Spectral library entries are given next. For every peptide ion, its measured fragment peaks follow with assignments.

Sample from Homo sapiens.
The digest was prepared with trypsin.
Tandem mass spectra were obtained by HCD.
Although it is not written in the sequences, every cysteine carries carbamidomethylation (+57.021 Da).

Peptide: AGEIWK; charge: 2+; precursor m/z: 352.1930
110.072 <18>; 120.081 <17>; 129.066 <33> [b2]; 129.103 <43> [y1-18]; 130.066 <5>;
130.087 <21> [y1-17]; 136.076 <11>; 147.113 <43> [y1]; 159.080 <4>; 159.092 <37> [immonium W];
173.129 <34>; 175.119 <19>; 183.113 <4>; 187.074 <16> [internal GE]; 201.124 <6>;
215.140 <4>; 243.132 <4>; 258.109 <7> [b3]; 272.173 <12>; 288.170 <4>;
294.648 <5>; 295.012 <42>; 298.154 <5>; 300.157 <5> [internal GEI]; 305.992 <43>;
316.166 <5> [y2-17]; 333.156 <4>; 333.193 <68> [y2]; 334.177 <18>; 389.198 <14>;
446.278 <29> [y3]; 486.231 <6>; 488.773 <4>; 504.226 <14>; 557.312 <15> [y4-18];
575.322 <27> [y4]; 606.319 <5>; 614.328 <6> [y5-18]; 632.342 <100> [y5]; 672.167 <4>
Probability: 0.99

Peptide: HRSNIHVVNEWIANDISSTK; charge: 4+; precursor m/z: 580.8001
110.072 <13> [immonium H]; 129.102 <8> [y1-18]; 130.065 <25>; 132.081 <10>; 159.092 <78>;
187.087 <12>; 244.093 <7> [internal NE]; 265.003 <10>; 301.114 <9> [internal AND]; 335.192 <10> [y3];
343.161 <11> [internal VNE]; 359.198 <29>; 369.177 <8>; 373.196 <51> [b6^2]; 408.733 <12>;
422.224 <34> [y4]; 422.730 <43> [b7^2]; 442.898 <7>; 443.231 <8>; 448.902 <16>;
472.264 <21> [b8^2]; 529.287 <38> [b9^2]; 535.309 <24> [y5]; 593.807 <100> [b10^2]; 608.326 <21> [b5];
622.317 <9>; 636.298 <6>; 650.335 <19> [y6]; 664.343 <6>; 664.851 <19>;
672.850 <23>; 686.847 <34> [b11^2]; 743.392 <8> [b12^2]; 745.385 <15> [b6]; 764.379 <26> [y7];
818.386 <9> [y8-17]; 835.416 <45> [y8]; 844.453 <18> [b7]; 943.521 <15> [b8]; 948.501 <9> [y9]
Probability: 0.99

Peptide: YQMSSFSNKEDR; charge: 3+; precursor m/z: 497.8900
110.072 <9>; 111.045 <23>; 120.081 <8> [immonium F]; 127.050 <4>; 129.055 <15>;
129.102 <15>; 136.076 <100> [immonium Y]; 147.509 <4>; 163.793 <4>; 164.246 <5>;
167.082 <8>; 175.119 <35> [y1]; 181.097 <38>; 191.085 <6>; 222.006 <5>;
251.152 <5>; 275.103 <7> [b2-17]; 290.146 <28> [y2]; 292.130 <8> [b2]; 376.405 <6>;
413.973 <6>; 422.277 <7>; 431.315 <15>; 491.735 <11> [y8^2]; 535.247 <11> [y9^2];
600.771 <13> [y10^2]; 656.285 <7> [y11-17^2]; 661.326 <9> [y5]; 748.360 <15> [y6]; 811.403 <9>;
895.434 <8> [y7]; 1060.244 <9>; 1206.592 <10>; 1356.674 <10>
Probability: 0.99

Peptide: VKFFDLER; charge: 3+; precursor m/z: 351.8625
120.081 <79> [immonium F]; 129.103 <93>; 165.103 <7>; 175.119 <60> [y1]; 194.116 <7>;
201.124 <9>; 209.127 <7> [y3^2]; 228.171 <12> [b2]; 231.150 <16>; 247.661 <13>;
258.161 <5>; 267.149 <14> [internal FF-28]; 269.125 <10>; 276.171 <6> [internal KF]; 284.009 <9>;
286.152 <21> [y2-18]; 287.132 <9> [y2-17]; 295.145 <6> [internal FF]; 304.162 <100> [y2]; 313.191 <15>;
375.240 <10> [b3]; 382.210 <5>; 395.246 <16>; 410.170 <10> [internal FFD]; 417.246 <87> [y3];
423.240 <5> [internal KFF]; 451.235 <9>; 468.751 <9> [y7-18^2]; 469.245 <16> [y7-17^2]; 477.757 <29> [y7^2];
514.262 <7> [y4-18]; 532.274 <46> [y4]; 538.268 <21> [internal KFFD]; 566.263 <5>; 637.336 <13> [b5];
661.330 <8> [y5-18]; 679.342 <52> [y5]; 808.409 <9>; 809.398 <6>; 826.410 <50> [y6]
Probability: 0.99

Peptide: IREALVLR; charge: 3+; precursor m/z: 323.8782
116.071 <4>; 120.081 <5>; 156.113 <8>; 158.093 <12> [y1-17]; 175.119 <67> [y1];
185.165 <14> [internal LV-28]; 186.124 <5>; 194.140 <4> [y3^2]; 200.122 <5> [b3^2]; 213.160 <6> [internal LV];
213.993 <20>; 221.642 <21>; 230.012 <13>; 232.003 <10>; 235.640 <6> [b4^2];
241.004 <4>; 242.000 <8>; 253.166 <19> [b2-17]; 256.015 <21>; 256.999 <9>;
264.980 <48>; 270.193 <13> [b2]; 271.175 <17> [y2-17]; 278.185 <27>; 284.009 <7>;
288.203 <100> [y2]; 306.991 <27>; 352.235 <4>; 357.189 <4> [internal REA]; 370.245 <5> [y3-17];
371.240 <13> [a3]; 385.184 <5>; 387.272 <96> [y3]; 399.235 <32> [b3]; 428.772 <12> [y7^2];
442.278 <34> [a4]; 470.273 <85> [b4]; 500.359 <10> [y4]; 555.362 <29> [a5]; 583.357 <48> [b5]
Probability: 0.99